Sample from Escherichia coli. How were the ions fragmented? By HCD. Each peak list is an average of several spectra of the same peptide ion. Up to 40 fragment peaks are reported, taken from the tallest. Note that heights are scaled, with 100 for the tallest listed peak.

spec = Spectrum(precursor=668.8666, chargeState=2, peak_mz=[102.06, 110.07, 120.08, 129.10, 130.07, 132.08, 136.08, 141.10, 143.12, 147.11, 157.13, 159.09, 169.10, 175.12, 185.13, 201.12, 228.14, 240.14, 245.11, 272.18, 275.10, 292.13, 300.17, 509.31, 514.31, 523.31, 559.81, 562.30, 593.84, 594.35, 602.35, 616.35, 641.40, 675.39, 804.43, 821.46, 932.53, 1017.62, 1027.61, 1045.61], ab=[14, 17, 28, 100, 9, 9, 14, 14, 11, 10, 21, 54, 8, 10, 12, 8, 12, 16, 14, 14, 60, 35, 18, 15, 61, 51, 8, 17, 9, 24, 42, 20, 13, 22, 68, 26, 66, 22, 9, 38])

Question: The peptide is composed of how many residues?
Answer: Peptide length = 10 residues.

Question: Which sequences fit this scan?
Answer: RLYELEKLWS [confident, 99%]

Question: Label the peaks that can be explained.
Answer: y_2 = 292.13, b_4 = 562.30, b_5 = 675.39, b_6 = 804.43, b_7 = 932.53, b_8 = 1045.61, b_8²⁺ = 523.31, b_9²⁺ = 616.35, b_8-H2O = 1027.61, b_8-H2O²⁺ = 514.31, a_8 = 1017.62, int LW-CO = 272.18, int LW = 300.17, Imm-E = 102.06, Imm-Y = 136.08, Imm-W = 159.09

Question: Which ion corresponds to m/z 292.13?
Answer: The m/z 292.13 peak is y_2, meaning the last 2 residues (WS), charge 1+.

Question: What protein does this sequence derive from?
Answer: Ribosomal silencing factor RsfS (rsfS, P0AAT6), residues 96 to 105.